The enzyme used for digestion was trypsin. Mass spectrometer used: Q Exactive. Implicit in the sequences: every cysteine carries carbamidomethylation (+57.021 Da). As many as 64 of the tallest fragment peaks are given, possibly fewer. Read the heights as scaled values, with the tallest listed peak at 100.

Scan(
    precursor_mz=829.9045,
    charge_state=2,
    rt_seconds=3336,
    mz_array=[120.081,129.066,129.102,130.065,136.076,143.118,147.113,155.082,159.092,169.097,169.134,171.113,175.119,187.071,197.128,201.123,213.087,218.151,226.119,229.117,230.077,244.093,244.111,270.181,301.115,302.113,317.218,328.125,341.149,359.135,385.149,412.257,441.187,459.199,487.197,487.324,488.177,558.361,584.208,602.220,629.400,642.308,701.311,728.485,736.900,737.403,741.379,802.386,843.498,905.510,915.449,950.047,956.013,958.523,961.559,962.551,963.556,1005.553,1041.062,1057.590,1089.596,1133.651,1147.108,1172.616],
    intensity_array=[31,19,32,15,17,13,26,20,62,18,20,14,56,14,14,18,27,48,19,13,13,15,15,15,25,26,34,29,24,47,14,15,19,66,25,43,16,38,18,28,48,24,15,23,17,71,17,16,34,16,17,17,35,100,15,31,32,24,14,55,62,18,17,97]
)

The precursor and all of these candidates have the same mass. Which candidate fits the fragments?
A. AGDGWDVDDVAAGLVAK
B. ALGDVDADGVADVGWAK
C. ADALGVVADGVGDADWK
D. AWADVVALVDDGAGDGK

Answer: A (AGDGWDVDDVAAGLVAK).

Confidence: 99%
Explained peaks:
ion	m/z
y1	147.11
y2	218.15
y3	317.22
y5	487.32
y6	558.36
y7	629.40
y9	843.50
y10	958.52
y11	1057.59
y12	1172.62
b2	129.07
b3	244.09
b4	301.12
b5	487.20
b6	602.22
y1-H2O	129.10
y2-NH3	201.12
b6-H2O	584.21
a5	459.20
internal GDG	230.08
internal GLV	270.18
internal DGW	359.14
immonium W	159.09